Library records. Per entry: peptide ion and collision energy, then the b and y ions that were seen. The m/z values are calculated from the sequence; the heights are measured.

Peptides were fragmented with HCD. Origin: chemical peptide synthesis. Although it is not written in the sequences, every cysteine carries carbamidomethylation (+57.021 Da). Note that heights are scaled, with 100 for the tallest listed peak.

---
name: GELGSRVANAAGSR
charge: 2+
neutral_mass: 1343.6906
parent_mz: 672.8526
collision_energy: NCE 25
mz: [175.1190, 390.2096, 575.2896, 579.8206, 600.3100, 646.3267, 699.3784, 745.3951, 884.4584, 955.4955, 1026.5327, 1083.5542, 1170.5862]
rel: [8, 2, 4, 100, 4, 5, 3, 6, 5, 2, 6, 3, 6]
annotation: ["y1+", "y4+", "y6+", "y12++", "b6+", "y7+", "b7+", "y8+", "b9+", "b10+", "b11+", "b12+", "b13+"]

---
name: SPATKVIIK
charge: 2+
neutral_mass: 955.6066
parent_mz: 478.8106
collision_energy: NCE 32
mz: [147.1128, 185.0921, 256.1292, 260.1969, 300.7258, 349.2158, 351.2496, 357.1768, 373.2809, 386.7682, 435.2946, 472.3493, 485.2718, 584.3402, 600.4443, 697.4243, 701.4920, 772.5291, 810.5084, 869.5818]
rel: [41, 32, 13, 16, 1, 2, 3, 7, 8, 13, 100, 9, 6, 16, 12, 26, 35, 49, 12, 4]
annotation: ["y1+", "b2+", "b3+", "y2+", "y5++", "b7++", "y6++", "b4+", "y3+", "y7++", "y8++", "y4+", "b5+", "b6+", "y5+", "b7+", "y6+", "y7+", "b8+", "y8+"]

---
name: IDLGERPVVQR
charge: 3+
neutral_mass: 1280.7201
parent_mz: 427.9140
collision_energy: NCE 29
mz: [175.1190, 229.1183, 299.6872, 303.1775, 377.7378, 402.2459, 442.2591, 470.7698, 527.3118, 554.3115, 584.8253, 598.3671]
rel: [5, 10, 1, 1, 4, 1, 2, 30, 85, 1, 100, 7]
annotation: ["y1+", "b2+", "y5++", "y2+", "y6++", "y3+", "y7++", "y8++", "y9++", "b10++", "y10++", "y5+"]

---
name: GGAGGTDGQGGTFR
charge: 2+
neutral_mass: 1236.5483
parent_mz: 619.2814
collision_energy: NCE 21
mz: [115.0502, 175.1190, 186.0873, 243.1088, 300.1302, 322.1874, 401.1779, 419.1961, 423.2350, 469.7200, 480.2565, 516.2049, 526.7414, 537.2780, 562.2599, 573.2263, 590.7707, 665.3365, 701.2849, 722.3580, 758.3064, 815.3278, 837.3849, 916.3755, 938.4326, 995.4541, 1052.4756, 1063.4440, 1123.5127]
rel: [1, 15, 13, 28, 29, 16, 21, 1, 11, 7, 18, 35, 100, 78, 69, 5, 12, 17, 18, 64, 5, 3, 67, 3, 36, 31, 19, 4, 1]
annotation: ["b2+", "y1+", "b3+", "b4+", "b5+", "y2+", "b6+", "y8++", "y3+", "y9++", "y4+", "b7+", "y11++", "y5+", "y12++", "b8+", "y13++", "y6+", "b9+", "y7+", "b10+", "b11+", "y8+", "b12+", "y9+", "y10+", "y11+", "b13+", "y12+"]

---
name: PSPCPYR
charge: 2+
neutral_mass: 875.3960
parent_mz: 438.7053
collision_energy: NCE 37
mz: [175.1190, 185.0921, 298.1365, 338.1823, 346.6629, 390.1789, 435.2350, 595.2657, 692.3185, 779.3505]
rel: [35, 25, 2, 3, 22, 1, 97, 52, 100, 39]
annotation: ["y1+", "b2+", "y4++", "y2+", "y5++", "y6++", "y3+", "y4+", "y5+", "y6+"]

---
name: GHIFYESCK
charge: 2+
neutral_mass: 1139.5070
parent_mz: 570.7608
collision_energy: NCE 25
mz: [147.1128, 195.0876, 307.1435, 308.1717, 394.1755, 455.2401, 542.2501, 618.3035, 686.2814, 747.3461, 833.3498, 946.4339]
rel: [37, 100, 12, 49, 10, 11, 21, 15, 15, 15, 74, 62]
annotation: ["y1+", "b2+", "y2+", "b3+", "y3+", "b4+", "y8++", "b5+", "y5+", "b6+", "y6+", "y7+"]

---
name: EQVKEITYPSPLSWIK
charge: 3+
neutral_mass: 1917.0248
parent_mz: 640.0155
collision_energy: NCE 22
mz: [147.1128, 258.1085, 260.1969, 357.1768, 372.2262, 414.7267, 464.2686, 496.2584, 544.7848, 545.8002, 588.3008, 727.3985, 743.4450, 781.4349, 828.4462, 830.4771, 830.9691, 927.5298, 991.5095, 1090.5931, 1175.5942]
rel: [1, 1, 1, 1, 15, 3, 100, 8, 1, 17, 4, 3, 32, 3, 17, 14, 3, 64, 28, 3, 1]
annotation: ["y1+", "b2+", "y2+", "b3+", "y6++", "b7++", "y8++", "b8++", "b9++", "y9++", "b10++", "b6+", "y6+", "y13++", "b7+", "y7+", "y14++", "y8+", "b8+", "y9+", "b10+"]

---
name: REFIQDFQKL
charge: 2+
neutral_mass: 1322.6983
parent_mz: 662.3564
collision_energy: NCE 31
mz: [132.1019, 260.1969, 286.1510, 337.6847, 388.2554, 395.1981, 433.2194, 468.7323, 535.3239, 546.3035, 596.8091, 650.3508, 674.3621, 789.3890, 936.4574, 1064.5160, 1192.6110]
rel: [1, 37, 3, 4, 3, 6, 6, 2, 6, 20, 1, 3, 23, 100, 47, 75, 3]
annotation: ["y1+", "y2+", "b2+", "b5++", "y3+", "b6++", "b3+", "b7++", "y4+", "b4+", "b9++", "y5+", "b5+", "b6+", "b7+", "b8+", "b9+"]

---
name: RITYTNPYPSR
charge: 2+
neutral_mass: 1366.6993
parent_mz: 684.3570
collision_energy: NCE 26
mz: [175.1190, 359.2037, 619.3198, 749.3940, 1009.5101, 1098.5215, 1193.5950, 1211.6055]
rel: [51, 18, 47, 70, 100, 32, 49, 60]
annotation: ["y1+", "y3+", "y5+", "b6+", "b8+", "y9+", "b10+", "y10+"]